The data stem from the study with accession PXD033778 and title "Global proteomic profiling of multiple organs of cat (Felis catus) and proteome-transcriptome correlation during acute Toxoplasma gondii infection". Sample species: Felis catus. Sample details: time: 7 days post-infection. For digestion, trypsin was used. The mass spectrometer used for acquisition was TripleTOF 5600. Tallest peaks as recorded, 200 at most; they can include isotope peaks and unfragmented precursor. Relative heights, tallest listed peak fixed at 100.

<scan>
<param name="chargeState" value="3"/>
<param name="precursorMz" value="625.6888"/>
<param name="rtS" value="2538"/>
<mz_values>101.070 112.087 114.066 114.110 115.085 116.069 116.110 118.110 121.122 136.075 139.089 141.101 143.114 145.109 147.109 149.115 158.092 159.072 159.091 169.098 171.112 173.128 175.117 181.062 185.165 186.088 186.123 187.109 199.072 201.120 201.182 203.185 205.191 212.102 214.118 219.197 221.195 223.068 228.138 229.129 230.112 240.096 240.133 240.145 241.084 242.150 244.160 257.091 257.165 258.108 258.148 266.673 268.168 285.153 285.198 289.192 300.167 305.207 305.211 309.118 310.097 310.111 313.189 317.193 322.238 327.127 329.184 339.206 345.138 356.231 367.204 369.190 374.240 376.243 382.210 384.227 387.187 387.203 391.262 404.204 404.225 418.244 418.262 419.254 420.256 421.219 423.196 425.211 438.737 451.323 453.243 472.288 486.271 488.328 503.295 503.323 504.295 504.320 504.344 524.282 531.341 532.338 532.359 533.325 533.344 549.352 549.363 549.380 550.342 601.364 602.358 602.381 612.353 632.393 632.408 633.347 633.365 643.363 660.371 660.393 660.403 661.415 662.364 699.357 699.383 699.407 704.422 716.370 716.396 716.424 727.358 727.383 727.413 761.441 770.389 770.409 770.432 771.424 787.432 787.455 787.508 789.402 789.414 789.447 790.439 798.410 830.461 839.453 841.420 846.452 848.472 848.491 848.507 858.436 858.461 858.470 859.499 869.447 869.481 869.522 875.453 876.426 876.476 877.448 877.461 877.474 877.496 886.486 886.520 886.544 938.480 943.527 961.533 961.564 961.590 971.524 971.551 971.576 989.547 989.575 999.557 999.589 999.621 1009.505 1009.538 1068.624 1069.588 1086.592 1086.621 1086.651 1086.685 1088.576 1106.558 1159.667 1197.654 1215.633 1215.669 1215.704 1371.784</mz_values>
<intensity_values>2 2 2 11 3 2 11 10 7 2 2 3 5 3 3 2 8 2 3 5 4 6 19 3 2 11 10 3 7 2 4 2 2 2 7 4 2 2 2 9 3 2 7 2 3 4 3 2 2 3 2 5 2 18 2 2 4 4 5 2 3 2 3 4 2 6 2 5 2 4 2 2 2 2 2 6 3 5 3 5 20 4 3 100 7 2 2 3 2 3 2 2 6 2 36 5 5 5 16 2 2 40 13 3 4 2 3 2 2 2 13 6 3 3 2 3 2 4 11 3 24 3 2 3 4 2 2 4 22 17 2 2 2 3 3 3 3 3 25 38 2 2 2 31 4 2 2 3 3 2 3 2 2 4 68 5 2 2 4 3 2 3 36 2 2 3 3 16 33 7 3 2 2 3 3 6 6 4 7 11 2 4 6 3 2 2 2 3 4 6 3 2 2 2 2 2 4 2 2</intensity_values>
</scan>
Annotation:
101.07  imm. Q
112.09  imm. R-NH3
114.11  reporter
116.11  reporter
118.11  reporter
121.12  reporter
158.09  y1-NH3
169.10  int(VS-H2O)
171.11  int(VA)
175.12  y1
186.09  int(AN)
186.12  int(NV-CO)
187.11  int(VS)
212.10  int(SAA-H2O)
214.12  int(NV)
229.13  y2-NH3
230.11  int(SAA)
240.10  int(QE-H2O)
242.15  int(IQ)
258.11  int(QE)
285.15  int(VAN)
300.17  y3-NH3
305.21  cleaved tag
317.19  y3
327.13  int(QES-H2O)
329.18  int(VSAA)
345.14  int(QES)
387.20  y4-NH3
391.26  a1
404.23  y4
419.25  b1
420.26  b1 isotope
486.27  y5-NH3
503.30  y5
504.30  y5 isotope
504.34  a2
532.34  b2
533.34  b2 isotope
602.36  y6
632.39  a3
643.36  b3-NH3
660.40  b3
699.38  y7-NH3
716.40  y7
761.44  a4
770.41  y8-NH3
771.42  b4-H2O
787.43  y8
789.45  b4
848.47  a5
858.46  b5-H2O
869.48  y9-NH3
876.48  b5
877.47  b5 isotope
886.52  y9
961.56  a6
971.55  b6-H2O
989.55  b6
999.59  y10
1068.62  y11-H2O
1069.59  y11-NH3
1086.62  y11
1159.67  b8
1197.65  y12-H2O
1215.67  y12
Top hit: [iTRAQ8plex]-NIQESIVANVVSAAR, very high
Chemical formula: C73[13C]7H139N24[15N]O26
Share of listed intensity explained: 61%
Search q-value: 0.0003
Organism: Felis catus
Residues the ladder does not order: none